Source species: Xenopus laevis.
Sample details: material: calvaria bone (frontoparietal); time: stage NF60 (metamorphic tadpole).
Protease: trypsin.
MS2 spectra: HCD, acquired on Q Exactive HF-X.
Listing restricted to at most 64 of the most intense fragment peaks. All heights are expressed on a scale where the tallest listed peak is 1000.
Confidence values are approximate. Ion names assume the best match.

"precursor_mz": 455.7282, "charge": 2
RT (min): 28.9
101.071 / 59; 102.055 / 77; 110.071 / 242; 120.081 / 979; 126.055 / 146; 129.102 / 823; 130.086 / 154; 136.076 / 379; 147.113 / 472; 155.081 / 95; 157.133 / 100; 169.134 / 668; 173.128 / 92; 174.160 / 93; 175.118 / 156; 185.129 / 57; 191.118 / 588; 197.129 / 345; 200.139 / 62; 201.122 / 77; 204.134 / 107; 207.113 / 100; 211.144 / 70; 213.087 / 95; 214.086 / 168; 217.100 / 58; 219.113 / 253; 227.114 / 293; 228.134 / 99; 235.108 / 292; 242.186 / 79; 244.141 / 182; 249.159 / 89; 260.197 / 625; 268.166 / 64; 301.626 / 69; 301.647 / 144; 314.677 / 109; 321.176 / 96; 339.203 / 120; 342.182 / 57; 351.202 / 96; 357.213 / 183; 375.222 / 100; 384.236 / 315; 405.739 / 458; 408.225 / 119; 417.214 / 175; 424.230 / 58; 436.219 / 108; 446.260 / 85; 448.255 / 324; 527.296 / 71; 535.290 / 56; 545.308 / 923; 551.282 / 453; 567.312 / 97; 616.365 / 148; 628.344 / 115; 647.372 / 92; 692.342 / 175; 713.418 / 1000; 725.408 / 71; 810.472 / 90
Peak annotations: 120.081 -> imm. F, 129.102 -> y1-18, 130.086 -> y1-17, 147.113 -> y1, 191.118 -> a2, 204.134 -> y2, 219.113 -> b2, 342.182 -> internal PPF, 351.202 -> y3, 448.255 -> y4, 545.308 -> y5, 628.344 -> y6-64, 692.342 -> y6
Proposed peptide: AFM[+15.9949]PPFGK
Estimated confidence: very strong
Modified residues: oxidation on M3
Formula: C44H63N9O10S
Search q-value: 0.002
Observed mass: 909.442 Da
Stretches of unproven order: A1-F2